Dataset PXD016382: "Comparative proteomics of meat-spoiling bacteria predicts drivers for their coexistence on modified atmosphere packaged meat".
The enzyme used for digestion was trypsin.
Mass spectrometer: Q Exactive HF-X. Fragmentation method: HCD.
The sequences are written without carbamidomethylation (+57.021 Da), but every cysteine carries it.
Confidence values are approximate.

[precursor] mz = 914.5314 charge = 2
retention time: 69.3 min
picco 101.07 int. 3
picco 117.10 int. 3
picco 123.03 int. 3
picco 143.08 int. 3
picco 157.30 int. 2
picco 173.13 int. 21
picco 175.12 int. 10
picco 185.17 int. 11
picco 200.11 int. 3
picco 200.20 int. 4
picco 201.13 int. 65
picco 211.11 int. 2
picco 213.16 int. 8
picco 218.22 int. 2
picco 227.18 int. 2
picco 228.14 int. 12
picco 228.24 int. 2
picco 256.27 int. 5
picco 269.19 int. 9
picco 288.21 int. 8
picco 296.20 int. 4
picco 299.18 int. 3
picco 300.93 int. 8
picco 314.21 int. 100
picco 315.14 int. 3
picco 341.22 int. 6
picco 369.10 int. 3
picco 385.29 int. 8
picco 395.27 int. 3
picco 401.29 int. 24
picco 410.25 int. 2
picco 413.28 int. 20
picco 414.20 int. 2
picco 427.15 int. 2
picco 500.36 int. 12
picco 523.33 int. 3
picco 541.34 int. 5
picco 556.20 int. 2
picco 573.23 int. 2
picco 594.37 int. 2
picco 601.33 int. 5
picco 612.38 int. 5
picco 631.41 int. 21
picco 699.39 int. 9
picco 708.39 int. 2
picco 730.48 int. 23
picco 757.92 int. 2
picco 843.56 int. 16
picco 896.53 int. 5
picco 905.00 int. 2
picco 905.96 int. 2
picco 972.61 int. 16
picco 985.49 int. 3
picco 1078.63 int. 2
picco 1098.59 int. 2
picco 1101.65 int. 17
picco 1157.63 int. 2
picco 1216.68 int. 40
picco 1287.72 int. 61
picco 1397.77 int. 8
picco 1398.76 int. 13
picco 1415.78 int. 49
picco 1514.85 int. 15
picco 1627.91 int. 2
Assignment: SLLVQADEEIVMVLLR (99%)
Molecular formula: C81H142N20O25S
Bonds covered: 14 of 15
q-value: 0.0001
Taxon: Brochothrix thermosphacta
Peak assignments: immonium Q at 101.07; a2 at 173.13; y1 at 175.12; internal LV-CO at 185.17; internal QA at 200.11; b2 at 201.13; internal LV at 213.16; internal LL at 227.18; internal VQ at 228.14; y2 at 288.21; b3-H2O at 296.20; internal VQA at 299.18; b3 at 314.21; internal QAD at 315.14; internal LVQ at 341.22; a4 at 385.29; b4-H2O at 395.27; y3 at 401.29; b4 at 413.28; internal VQAD at 414.20; y4 at 500.36; b5-H2O at 523.33; b5 at 541.34; b6-H2O at 594.37; b6 at 612.38; y5 at 631.41; y12-H2O++ at 699.39; y12++ at 708.39; y6 at 730.48; y7 at 843.56; y8 at 972.61; b9 at 985.49; b10 at 1098.59; y9 at 1101.65; y10 at 1216.68; y11 at 1287.72; y12-H2O at 1397.77; y12-NH3 at 1398.76; y12 at 1415.78; y13 at 1514.85